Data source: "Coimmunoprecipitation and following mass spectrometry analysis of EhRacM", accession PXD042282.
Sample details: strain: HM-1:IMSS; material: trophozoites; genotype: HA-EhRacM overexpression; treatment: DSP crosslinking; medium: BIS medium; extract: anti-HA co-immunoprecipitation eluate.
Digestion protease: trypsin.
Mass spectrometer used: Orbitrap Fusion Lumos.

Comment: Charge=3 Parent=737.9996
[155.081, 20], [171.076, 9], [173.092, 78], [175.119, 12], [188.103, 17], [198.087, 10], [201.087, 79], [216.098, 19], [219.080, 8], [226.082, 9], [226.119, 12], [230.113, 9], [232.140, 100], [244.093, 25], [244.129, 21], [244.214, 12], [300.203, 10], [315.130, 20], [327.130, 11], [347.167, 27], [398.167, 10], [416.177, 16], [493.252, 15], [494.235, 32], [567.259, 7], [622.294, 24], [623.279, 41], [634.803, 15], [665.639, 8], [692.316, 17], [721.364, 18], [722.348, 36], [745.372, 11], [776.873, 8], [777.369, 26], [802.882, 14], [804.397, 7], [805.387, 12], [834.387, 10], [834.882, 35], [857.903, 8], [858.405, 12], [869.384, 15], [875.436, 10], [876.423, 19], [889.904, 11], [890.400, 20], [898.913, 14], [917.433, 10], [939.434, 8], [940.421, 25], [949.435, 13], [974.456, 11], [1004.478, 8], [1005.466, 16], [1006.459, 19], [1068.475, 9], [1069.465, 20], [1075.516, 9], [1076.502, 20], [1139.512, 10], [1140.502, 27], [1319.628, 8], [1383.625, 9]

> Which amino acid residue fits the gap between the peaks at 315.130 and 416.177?
Taking the difference yields 101.047, in agreement with threonine (T), residue mass 101.048.

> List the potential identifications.
1) AENTQDGIDKAEAM(ox)VEFN(deam)GR (0.99)

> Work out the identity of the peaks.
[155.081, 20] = unassigned, [171.076, 9] = unassigned, [173.092, 78] = a2, [175.119, 12] = y1, [188.103, 17] = int(NT-28), [198.087, 10] = int(NT-18), [201.087, 79] = b2, [216.098, 19] = int(NT), [219.080, 8] = int(AM(ox)), [226.082, 9] = int(EN-18), [226.119, 12] = unassigned, [230.113, 9] = int(TQ), [232.140, 100] = y2, [244.093, 25] = int(EN), [244.129, 21] = int(DK), [244.214, 12] = unassigned, [300.203, 10] = unassigned, [315.130, 20] = b3, [327.130, 11] = unassigned, [347.167, 27] = y3, [398.167, 10] = b4-18, [416.177, 16] = b4, [493.252, 15] = unassigned, [494.235, 32] = y4, [567.259, 7] = unassigned, [622.294, 24] = unassigned, [623.279, 41] = y5, [634.803, 15] = y11^2, [665.639, 8] = unassigned, [692.316, 17] = y12^2, [721.364, 18] = unassigned, [722.348, 36] = y6, [745.372, 11] = y14-64^2, [776.873, 8] = unassigned, [777.369, 26] = y14^2, [802.882, 14] = y15-64^2, [804.397, 7] = unassigned, [805.387, 12] = y7-64, [834.387, 10] = unassigned, [834.882, 35] = y15^2, [857.903, 8] = unassigned, [858.405, 12] = unassigned, [869.384, 15] = y7, [875.436, 10] = unassigned, [876.423, 19] = y8-64, [889.904, 11] = y16-18^2, [890.400, 20] = y16-17^2, [898.913, 14] = y16^2, [917.433, 10] = y17-64^2, [939.434, 8] = unassigned, [940.421, 25] = y8, [949.435, 13] = y17^2, [974.456, 11] = y18-64^2, [1004.478, 8] = unassigned, [1005.466, 16] = y9-64, [1006.459, 19] = y18^2, [1068.475, 9] = unassigned, [1069.465, 20] = y9, [1075.516, 9] = unassigned, [1076.502, 20] = y10-64, [1139.512, 10] = unassigned, [1140.502, 27] = y10, [1319.628, 8] = y12-64, [1383.625, 9] = y12

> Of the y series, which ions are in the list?
y1, y2, y3, y4, y5, y6, y7, y8, y9, y10, y11, y12, y14, y15, y16, y17 and y18.

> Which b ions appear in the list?
b2, b3 and b4.

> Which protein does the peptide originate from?
Aldehyde-alcohol dehydrogenase 2 (ADH2, Q24803), residues 361 to 380; it is shared, with other genes numbering 2.